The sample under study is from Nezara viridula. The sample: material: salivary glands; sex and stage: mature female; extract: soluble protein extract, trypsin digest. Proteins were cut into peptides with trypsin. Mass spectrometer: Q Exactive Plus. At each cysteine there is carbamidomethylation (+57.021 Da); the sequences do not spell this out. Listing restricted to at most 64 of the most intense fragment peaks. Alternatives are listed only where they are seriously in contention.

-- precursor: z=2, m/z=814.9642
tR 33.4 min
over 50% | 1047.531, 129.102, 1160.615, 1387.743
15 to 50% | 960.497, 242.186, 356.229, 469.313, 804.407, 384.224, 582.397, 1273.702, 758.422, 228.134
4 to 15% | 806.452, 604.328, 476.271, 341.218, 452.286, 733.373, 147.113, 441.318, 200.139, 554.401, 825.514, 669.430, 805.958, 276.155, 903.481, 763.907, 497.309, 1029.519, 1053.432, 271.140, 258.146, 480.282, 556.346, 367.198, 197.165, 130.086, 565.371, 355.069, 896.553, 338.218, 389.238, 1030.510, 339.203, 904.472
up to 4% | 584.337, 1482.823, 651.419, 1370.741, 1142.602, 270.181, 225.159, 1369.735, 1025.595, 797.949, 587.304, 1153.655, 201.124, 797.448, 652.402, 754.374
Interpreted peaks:
147.113	y1 +K
276.155	y2 +E
389.238	y3 +L
476.271	y4 +S
604.328	y5 +Q
733.373	y6 +E
804.407	y7 +A
903.481	y8 +V
960.497	y9 +G
1047.531	y10 +S
1160.615	y11 +L
1273.702	y12 +I
1387.743	y13 +N
758.422	y14++ +K
242.186	b2 +LK
356.229	b3 +N
469.313	b4 +I
582.397	b5 +L
669.430	b6 +S
825.514	b8 +GV
896.553	b9 +A
1025.595	b10 +E
1153.655	b11 +Q
1482.823	b14 +SLE
129.102	y1-H2O
130.086	y1-NH3
258.146	y2-H2O
587.304	y5-NH3
1029.519	y10-H2O
1030.510	y10-NH3
1142.602	y11-H2O
1369.735	y13-H2O
225.159	b2-NH3
338.218	b3-H2O
339.203	b3-NH3
452.286	b4-NH3
565.371	b5-NH3
651.419	b6-H2O
652.402	b6-NH3
441.318	a4
554.401	a5
805.958	p-H2O++
806.452	p-NH3++
200.139	internal NI-CO
201.124	internal LS
228.134	internal NI
341.218	internal NIL
1370.741	y13-H2O isotope
Candidate peptides:
1. LKNILSGVAEQSLEK: confident, 99%
Modifications: none
Formula: C71H125N19O24
Monoisotopic mass: 1627.9145 Da
Share of listed intensity explained: 89%
Bonds covered: 14 of 14
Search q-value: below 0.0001
Source protein: Neuropeptide (NEZAVI_LOCUS15768, A0A9P0MZJ6)
Protein's organism: Nezara viridula